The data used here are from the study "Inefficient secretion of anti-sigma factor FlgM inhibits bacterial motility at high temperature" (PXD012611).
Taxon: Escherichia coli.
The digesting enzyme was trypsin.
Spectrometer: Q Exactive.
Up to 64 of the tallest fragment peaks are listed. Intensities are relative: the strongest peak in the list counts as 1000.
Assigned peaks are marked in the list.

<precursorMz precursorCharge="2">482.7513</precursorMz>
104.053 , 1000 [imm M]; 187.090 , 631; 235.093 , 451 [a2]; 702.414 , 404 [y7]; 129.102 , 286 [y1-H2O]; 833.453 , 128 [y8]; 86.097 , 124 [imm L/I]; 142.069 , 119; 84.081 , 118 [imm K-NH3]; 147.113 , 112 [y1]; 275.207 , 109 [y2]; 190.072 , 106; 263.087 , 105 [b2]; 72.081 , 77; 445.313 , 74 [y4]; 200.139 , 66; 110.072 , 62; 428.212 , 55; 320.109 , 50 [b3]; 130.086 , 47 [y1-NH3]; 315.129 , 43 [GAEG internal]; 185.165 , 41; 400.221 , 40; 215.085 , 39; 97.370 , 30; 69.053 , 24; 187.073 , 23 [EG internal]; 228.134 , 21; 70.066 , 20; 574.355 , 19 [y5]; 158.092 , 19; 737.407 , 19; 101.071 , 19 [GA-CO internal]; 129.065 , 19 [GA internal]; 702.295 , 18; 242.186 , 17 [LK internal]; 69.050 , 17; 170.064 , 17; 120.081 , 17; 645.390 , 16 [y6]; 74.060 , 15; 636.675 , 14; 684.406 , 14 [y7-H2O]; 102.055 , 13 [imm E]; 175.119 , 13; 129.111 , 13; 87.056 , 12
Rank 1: MMGAEGLKK
How sure: near certain
Mods: none | Elemental formula: C40H73N11O12S2 | Calculated monoisotopic mass: 963.4882 Da | Precursor error: -0.1 ppm | Backbone bonds with an ion: 7 of 8 | Protein match: Glycine dehydrogenase (decarboxylating) (gcvP, Q8XD33) | Organism: Escherichia coli | Neutral mass: 963.488 Da